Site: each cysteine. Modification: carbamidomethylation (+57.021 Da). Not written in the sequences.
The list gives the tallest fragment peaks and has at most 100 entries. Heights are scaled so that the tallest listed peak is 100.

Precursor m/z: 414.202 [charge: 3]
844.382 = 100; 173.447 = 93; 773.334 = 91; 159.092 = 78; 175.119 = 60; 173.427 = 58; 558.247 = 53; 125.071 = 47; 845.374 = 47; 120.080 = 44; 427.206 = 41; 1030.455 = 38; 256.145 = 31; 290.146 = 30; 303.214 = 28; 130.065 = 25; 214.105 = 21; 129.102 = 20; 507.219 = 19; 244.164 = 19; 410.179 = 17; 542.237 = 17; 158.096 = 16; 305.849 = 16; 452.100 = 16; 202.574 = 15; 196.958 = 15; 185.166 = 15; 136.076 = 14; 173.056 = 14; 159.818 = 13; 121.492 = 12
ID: IPWASQMHDR
Est. probability: 0.99
Also possible: nothing close
Elemental formula: C54H81N17O15S
Calculated monoisotopic mass: 1239.5819 Da
Share of listed intensity explained: 49%
Bond coverage: 7 of 9
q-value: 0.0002
Order not fixed by the main ion series: I1-P2, S5-Q6
Fragment matches:
* 844.38 = y7
* 773.33 = y6
* 159.09 = immonium W
* 175.12 = y1
* 558.25 = y4
* 427.21 = y3
* 1030.46 = y8
* 290.15 = y2
* 214.11 = y3(2+)
* 507.22 = y8-17(2+)
* 410.18 = y3-17

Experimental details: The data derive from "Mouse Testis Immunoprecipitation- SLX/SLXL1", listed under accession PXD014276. The sample derives from Mus musculus. Sample conditions: material: testis lysate; treatment: SLX/SLXL1 antibody immunoprecipitation. The proteins underwent trypsin digestion. MS/MS fragmentation: HCD.